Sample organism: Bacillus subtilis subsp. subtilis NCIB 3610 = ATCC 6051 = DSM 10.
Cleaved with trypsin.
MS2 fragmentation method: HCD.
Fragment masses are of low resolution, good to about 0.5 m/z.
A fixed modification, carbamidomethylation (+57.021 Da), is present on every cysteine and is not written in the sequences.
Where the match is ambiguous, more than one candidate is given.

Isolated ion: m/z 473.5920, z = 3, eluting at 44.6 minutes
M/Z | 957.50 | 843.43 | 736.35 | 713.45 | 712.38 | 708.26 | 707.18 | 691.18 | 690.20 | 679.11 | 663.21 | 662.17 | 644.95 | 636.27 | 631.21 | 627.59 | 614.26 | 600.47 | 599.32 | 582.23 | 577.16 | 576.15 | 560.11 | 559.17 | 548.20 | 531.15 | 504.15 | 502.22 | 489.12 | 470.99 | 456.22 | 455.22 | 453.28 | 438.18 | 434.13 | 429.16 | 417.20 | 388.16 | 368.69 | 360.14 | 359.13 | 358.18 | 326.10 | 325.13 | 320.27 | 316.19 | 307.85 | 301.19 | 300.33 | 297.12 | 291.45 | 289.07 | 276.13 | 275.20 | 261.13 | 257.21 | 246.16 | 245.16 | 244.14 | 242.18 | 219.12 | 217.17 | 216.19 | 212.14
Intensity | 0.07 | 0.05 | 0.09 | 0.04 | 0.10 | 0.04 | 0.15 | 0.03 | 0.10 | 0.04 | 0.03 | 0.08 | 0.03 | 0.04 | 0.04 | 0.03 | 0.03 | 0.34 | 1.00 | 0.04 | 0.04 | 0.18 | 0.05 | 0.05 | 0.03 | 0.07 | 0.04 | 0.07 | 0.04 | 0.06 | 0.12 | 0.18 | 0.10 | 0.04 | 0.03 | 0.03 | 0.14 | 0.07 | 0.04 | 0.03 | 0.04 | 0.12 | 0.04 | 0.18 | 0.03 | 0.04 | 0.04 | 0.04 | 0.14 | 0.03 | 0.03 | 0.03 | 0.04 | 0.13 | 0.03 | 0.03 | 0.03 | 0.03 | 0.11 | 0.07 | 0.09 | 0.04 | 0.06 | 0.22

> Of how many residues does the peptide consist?
12 residues long.

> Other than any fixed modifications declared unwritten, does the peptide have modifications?
No, there is none to report.

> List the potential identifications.
FAGWNMIPNIKK [0.99]

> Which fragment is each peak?
* 219.12 = b2
* 275.20 = y2
* 300.33 = y5^2
* 388.16 = y3
* 502.22 = y4
* 559.17 = b5-NH3
* 576.15 = b5
* 577.16 = b5+i
* 582.23 = y5-NH3
* 599.32 = y5
* 600.47 = y5+i
* 636.27 = y11^2
* 690.20 = b6-NH3
* 691.18 = b6-NH3+i
* 707.18 = b6
* 708.26 = b6+i
* 712.38 = y6
* 713.45 = y6+i
* 843.43 = y7
* 957.50 = y8

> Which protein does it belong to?
Alanine--anticapsin ligase (bacD, Q8KWT3), residues 329 to 340; number of other genes with the same peptide: 1.